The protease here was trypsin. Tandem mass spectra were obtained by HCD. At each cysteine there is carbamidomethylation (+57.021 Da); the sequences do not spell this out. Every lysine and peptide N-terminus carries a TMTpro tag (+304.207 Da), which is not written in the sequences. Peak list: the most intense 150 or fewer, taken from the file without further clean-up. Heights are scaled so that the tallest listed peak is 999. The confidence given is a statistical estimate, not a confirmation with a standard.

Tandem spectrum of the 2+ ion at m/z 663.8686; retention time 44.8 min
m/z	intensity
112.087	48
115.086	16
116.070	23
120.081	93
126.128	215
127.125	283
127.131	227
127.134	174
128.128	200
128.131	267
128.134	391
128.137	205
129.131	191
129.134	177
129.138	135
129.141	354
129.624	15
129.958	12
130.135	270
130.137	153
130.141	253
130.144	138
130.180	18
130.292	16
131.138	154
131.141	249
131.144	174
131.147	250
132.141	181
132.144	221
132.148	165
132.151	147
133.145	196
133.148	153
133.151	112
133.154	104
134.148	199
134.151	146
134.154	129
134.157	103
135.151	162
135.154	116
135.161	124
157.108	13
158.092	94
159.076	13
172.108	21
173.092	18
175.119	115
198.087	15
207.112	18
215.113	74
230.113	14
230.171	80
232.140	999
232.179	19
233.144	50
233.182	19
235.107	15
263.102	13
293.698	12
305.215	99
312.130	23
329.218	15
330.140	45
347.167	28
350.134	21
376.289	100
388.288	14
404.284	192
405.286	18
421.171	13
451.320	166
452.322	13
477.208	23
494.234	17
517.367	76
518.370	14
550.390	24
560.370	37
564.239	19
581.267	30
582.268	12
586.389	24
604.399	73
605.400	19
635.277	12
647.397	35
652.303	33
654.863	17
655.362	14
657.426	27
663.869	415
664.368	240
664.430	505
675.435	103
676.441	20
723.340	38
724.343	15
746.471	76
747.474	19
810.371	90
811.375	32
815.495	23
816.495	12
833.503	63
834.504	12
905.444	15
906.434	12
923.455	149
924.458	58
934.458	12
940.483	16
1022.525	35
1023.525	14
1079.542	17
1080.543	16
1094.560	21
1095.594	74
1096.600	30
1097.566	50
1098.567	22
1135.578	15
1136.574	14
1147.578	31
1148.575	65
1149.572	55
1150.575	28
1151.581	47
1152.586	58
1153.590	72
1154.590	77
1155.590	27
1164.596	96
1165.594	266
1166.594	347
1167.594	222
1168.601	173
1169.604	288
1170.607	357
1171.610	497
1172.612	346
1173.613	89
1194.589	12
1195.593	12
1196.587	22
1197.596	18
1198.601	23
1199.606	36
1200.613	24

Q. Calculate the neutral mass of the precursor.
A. Taking the proton mass 1.00728 off the m/z and then multiplying by 2 gives 1325.723 Da.

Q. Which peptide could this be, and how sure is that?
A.
#1 VLSAASFDGR	0.99

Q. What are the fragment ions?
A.
175.119  y1+
232.140  y2+
347.167  y3+
494.234  y4+
581.267  y5+
652.303  y6+
723.340  y7+
810.371  y8+
923.455  y9+
404.284  b1+
517.367  b2+
604.399  b3+
675.435  b4+
746.471  b5+
833.503  b6+
1095.594  b8+
157.108  y1-H2O+
158.092  y1-NH3+
215.113  y2-NH3+
330.140  y3-NH3+
477.208  y4-NH3+
564.239  y5-NH3+
635.277  y6-NH3+
905.444  y9-H2O+
906.434  y9-NH3+
586.389  b3-H2O+
657.426  b4-H2O+
815.495  b6-H2O+
376.289  a1+
654.863  precursor-H2O++
663.869  precursor++
159.076  internal SA
207.112  internal SF-CO
230.113  internal SAA
235.107  internal SF
263.102  internal FD
350.134  internal SFD
421.171  internal ASFD
112.087  imm. R-NH3
120.081  imm. F
305.215  cleaved tag
126.128  reporter
127.125  reporter
127.131  reporter
127.134  reporter
128.128  reporter
128.131  reporter
128.134  reporter
128.137  reporter
129.131  reporter
129.134  reporter
129.138  reporter
129.141  reporter
130.135  reporter
130.137  reporter
130.141  reporter
130.144  reporter
131.138  reporter
131.141  reporter
131.144  reporter
131.147  reporter
132.141  reporter
132.144  reporter
132.148  reporter
132.151  reporter
133.145  reporter
133.148  reporter
133.151  reporter
133.154  reporter
134.148  reporter
134.151  reporter
134.154  reporter
134.157  reporter
135.151  reporter
135.154  reporter
135.161  reporter
233.144  y2+ isotope
405.286  b1+ isotope
518.370  b2+ isotope
582.268  y5+ isotope
605.400  b3+ isotope
655.362  precursor-H2O++ isotope
664.368  precursor++ isotope
676.441  b4+ isotope
724.343  y7+ isotope
747.474  b5+ isotope
811.375  y8+ isotope
816.495  b6-H2O+ isotope
834.504  b6+ isotope
924.458  y9+ isotope
1096.600  b8+ isotope

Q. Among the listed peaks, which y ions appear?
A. y1, y2, y3, y4, y5, y6, y7, y8 and y9.

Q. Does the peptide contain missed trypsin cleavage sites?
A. It has none.

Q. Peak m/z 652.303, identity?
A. That's y6+ at m/z 652.303, in other words the last 6 residues (ASFDGR), charge 1+.